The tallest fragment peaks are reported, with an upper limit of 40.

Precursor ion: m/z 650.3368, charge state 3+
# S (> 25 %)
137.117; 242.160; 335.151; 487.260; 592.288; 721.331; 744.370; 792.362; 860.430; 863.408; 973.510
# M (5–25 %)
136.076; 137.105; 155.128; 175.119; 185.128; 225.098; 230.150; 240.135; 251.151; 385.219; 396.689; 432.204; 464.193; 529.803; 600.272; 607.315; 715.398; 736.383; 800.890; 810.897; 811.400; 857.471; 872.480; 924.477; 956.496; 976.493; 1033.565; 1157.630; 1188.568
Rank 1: TKVERFPDLAAEKEC[Carbamidomethyl]R
Match confidence: 99%
Not ruled out: none in contention
Formula: C83H137N25O27S; Calculated mass: 1947.9836 Da; Intensity explained: 66%; Protein match: Coiled-coil domain-containing protein 25 (CCDC25, Q86WR0); Species: Homo sapiens; Residues the ladder does not order: E4-F6, P7-D8
Matched peaks: 860.430 y14²⁺; 792.362 y6; 973.510 b8; 863.408 y7; 592.288 y4; 335.151 y2; 721.331 y5; 487.260 b8²⁺; 175.119 y1; 185.128 internal LA; 464.193 y3; 811.400 y13²⁺ iso1; 976.493 y8; 230.150 b2; 396.689 y6²⁺; 810.897 y13²⁺; 432.204 y7²⁺; 956.496 b8-NH3; 385.219 internal VER; 1188.568 y10; 924.477 y15²⁺; 1157.630 b10

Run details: Material from Homo sapiens was analysed. Recorded for this sample: material: cultured colon cancer cells; method: Q Exactive LC-MS/MS. Peptides were produced with trypsin as the protease. Fragmentation method: HCD.